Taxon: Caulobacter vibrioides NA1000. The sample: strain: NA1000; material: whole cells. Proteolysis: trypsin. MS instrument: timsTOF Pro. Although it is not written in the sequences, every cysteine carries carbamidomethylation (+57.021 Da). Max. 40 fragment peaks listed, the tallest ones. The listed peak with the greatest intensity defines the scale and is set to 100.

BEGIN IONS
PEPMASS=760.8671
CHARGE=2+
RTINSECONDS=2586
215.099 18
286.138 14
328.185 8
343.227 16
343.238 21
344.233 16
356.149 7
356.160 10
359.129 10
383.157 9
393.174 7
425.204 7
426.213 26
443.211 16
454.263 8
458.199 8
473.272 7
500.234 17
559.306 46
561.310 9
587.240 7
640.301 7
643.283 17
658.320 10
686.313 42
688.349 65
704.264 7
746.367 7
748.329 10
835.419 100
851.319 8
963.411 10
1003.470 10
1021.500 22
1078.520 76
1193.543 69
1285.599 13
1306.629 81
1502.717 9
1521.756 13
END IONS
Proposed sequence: DVLDGWFESEPVK 99%
Modifications: none | Chemical formula: C70H101N15O23 | Calculated monoisotopic mass: 1519.7195 Da | Error: +0.1 ppm | Species: Caulobacter vibrioides
What each peak is:
559.306 y5
688.349 y6
835.419 y7
1021.500 y8
1078.520 y9
1193.543 y10
1306.629 y11
328.185 b3
443.211 b4
500.234 b5
686.313 b6
454.263 y4-H2O
425.204 b4-H2O
658.320 a6
286.138 LDG internal